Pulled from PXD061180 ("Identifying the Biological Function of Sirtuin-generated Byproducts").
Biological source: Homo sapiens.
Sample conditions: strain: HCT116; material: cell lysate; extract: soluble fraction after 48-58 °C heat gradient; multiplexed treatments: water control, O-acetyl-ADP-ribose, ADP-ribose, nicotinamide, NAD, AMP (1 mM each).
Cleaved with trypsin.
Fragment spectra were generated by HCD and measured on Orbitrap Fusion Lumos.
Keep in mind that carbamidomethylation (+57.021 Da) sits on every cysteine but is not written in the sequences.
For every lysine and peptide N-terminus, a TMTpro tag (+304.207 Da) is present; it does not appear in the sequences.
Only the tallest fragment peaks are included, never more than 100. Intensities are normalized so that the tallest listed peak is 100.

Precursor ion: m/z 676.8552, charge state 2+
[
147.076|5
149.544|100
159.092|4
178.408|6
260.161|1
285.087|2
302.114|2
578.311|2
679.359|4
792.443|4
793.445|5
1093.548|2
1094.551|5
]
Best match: SADTLWDIQ
Match confidence: 99%
Modifications: only the fixed ones
Calculated mass: 1351.6944 Da
Matched intensity: 15%
Cleavages seen: 5 of 8
Protein: L-lactate dehydrogenase B chain (LDHB, P07195)
Protein's organism: Homo sapiens
Precursor neutral mass: 1351.696 Da
Order not shown by the fragments: S1-D3, W6-D7
Interpreted peaks: y1 (147.076); imm W (159.092); y2 (260.161); b3 (578.311); b4 (679.359); b5 (792.443); b7 (1093.548)